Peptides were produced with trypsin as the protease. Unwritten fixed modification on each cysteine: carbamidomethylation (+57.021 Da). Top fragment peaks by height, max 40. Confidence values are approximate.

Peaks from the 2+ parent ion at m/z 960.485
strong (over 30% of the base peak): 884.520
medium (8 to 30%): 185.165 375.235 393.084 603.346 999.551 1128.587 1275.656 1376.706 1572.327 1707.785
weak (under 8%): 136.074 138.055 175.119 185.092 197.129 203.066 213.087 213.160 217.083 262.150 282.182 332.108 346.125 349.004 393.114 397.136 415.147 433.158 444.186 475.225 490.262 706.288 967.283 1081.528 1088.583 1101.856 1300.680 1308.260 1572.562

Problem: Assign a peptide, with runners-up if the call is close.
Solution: LVSDETFEDPAILDISR, 0.99

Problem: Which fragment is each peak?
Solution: y1 (175.119) | internal DP-CO (185.092) | a2 (185.165) | internal SD (203.066) | internal DP (213.087) | b2 (213.160) | y2 (262.150) | b3-H2O (282.182) | internal SDE (332.108) | internal DET (346.125) | y3 (375.235) | internal SDET (433.158) | y4 (490.262) | y5 (603.346) | y8 (884.520) | y9 (999.551) | y10 (1128.587) | y11 (1275.656) | y12 (1376.706)

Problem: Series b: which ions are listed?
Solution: b2.

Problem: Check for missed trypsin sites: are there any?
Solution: No missed cleavages.